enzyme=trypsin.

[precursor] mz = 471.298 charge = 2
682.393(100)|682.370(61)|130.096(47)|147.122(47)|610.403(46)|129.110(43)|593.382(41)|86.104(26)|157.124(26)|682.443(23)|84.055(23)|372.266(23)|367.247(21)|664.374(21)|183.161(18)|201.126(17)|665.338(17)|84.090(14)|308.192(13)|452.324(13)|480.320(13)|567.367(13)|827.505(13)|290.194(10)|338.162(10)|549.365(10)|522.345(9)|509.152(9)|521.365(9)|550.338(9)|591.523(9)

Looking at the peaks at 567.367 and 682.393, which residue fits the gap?
The gap equals 115.026 and corresponds to aspartate (D), which has a residue mass of 115.027.

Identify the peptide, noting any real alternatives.
  RPILSDIK, high

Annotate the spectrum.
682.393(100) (b6)|682.370(61) (?)|130.096(47) (?)|147.122(47) (?)|610.403(46) (?)|129.110(43) (?)|593.382(41) (?)|86.104(26) (?)|157.124(26) (?)|682.443(23) (?)|84.055(23) (?)|372.266(23) (?)|367.247(21) (b3)|664.374(21) (b6-H2O)|183.161(18) (?)|201.126(17) (?)|665.338(17) (?)|84.090(14) (?)|308.192(13) (?)|452.324(13) (?)|480.320(13) (b4)|567.367(13) (b5)|827.505(13) (?)|290.194(10) (?)|338.162(10) (?)|549.365(10) (?)|522.345(9) (?)|509.152(9) (?)|521.365(9) (?)|550.338(9) (b5-NH3)|591.523(9) (?)

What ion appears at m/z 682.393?
m/z 682.393 is due to b6, that is, the first 6 residues (RPILSD), charge 1+.

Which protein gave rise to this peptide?
Replicative DNA helicase DnaB (dnaB, O25916, Helicobacter pylori), residues 366 to 373.

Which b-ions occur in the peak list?
b3, b4, b5 and b6.

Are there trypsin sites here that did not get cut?
Zero.